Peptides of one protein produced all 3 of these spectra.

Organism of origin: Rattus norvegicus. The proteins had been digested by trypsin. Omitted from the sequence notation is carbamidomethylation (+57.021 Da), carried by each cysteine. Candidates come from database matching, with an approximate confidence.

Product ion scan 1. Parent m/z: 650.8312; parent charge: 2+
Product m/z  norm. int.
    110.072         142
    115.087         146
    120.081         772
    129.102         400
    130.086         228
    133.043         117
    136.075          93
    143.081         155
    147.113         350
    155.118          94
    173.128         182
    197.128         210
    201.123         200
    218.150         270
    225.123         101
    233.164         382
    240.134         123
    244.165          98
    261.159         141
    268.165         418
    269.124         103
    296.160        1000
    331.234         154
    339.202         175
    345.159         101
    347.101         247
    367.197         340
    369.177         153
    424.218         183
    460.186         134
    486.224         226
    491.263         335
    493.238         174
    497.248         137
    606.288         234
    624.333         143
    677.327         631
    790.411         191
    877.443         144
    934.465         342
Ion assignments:
296.160: b3
677.327: y6
268.165: a3
129.102: y1-H2O
147.113: y1
934.465: y9
367.197: b4
491.263: y4
218.150: y2
347.101: ADC internal
606.288: y5
130.086: y1-NH3
197.128: a2
201.123: y2-NH3
790.411: y7
424.218: b5
339.202: a4
493.238: b6-H2O
143.081: AA internal
331.234: y3
115.087: AA-CO internal
877.443: y8
624.333: b7
460.186: IADC internal
133.043: immonium C(cam)
345.159: CLA internal
225.123: b2
Putative peptide: [Gln->pyro-Glu]-QLAAGSIADCLAK, probability 0.99

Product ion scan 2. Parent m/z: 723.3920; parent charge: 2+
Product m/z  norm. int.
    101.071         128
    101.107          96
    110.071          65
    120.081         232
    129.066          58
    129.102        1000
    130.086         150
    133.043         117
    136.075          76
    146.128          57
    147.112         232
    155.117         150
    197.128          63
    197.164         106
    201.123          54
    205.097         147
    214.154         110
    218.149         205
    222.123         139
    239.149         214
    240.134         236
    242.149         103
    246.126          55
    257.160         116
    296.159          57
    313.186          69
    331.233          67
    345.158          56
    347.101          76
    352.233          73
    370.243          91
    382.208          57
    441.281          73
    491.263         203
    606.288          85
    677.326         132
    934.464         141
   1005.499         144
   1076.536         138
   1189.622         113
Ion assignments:
129.102: y1-H2O
240.134: b2-NH3
147.112: y1
239.149: b2-H2O
218.149: y2
491.263: y4
130.086: y1-NH3
1005.499: y10
934.464: y9
1076.536: y11
677.326: y6
101.071: immonium Q
133.043: immonium C(cam)
257.160: b2
1189.622: y12
214.154: QL-CO internal
242.149: QL internal
101.107: a1
370.243: b3
606.288: y5
347.101: ADC internal
441.281: b4
352.233: b3-H2O
313.186: QLA internal
331.233: y3
129.066: AG internal
345.158: CLA internal
201.123: y2-NH3
Putative peptide: KQLAAGSIADCLAK, probability 0.99

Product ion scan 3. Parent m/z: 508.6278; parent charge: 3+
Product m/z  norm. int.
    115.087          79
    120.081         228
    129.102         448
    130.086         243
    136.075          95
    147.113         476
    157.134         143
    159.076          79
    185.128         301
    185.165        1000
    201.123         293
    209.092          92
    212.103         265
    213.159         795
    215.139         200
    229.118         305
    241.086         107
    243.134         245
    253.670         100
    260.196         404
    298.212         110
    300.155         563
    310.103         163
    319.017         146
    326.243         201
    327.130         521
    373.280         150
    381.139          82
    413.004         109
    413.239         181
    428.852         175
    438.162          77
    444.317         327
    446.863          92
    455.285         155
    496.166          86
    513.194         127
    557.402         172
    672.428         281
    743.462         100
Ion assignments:
185.165: a2
213.159: b2
300.155: ADI internal
327.130: PND internal
147.113: y1
129.102: y1-H2O
260.196: y2
444.317: y4
229.118: DI internal
185.128: IA internal
201.123: DI-CO internal
672.428: y6
212.103: PN internal
243.134: LE internal
130.086: y1-NH3
326.243: b3
215.139: LE-CO internal
413.239: DIAL internal
557.402: y5
455.285: b4
373.280: y3
157.134: IA-CO internal
513.194: PNDAD internal
298.212: IAL internal
743.462: y7
Putative peptide: LVLEPNDADIALLK, probability 0.99

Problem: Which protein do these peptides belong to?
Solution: Plasminogen (Plg, Q01177).

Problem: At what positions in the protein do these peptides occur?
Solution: KQLAAGSIADCLAK (39-52), QLAAGSIADCLAK (40-52), LVLEPNDADIALLK (659-672).

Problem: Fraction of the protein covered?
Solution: They cover 3% of the protein, 28 of its 812 residues.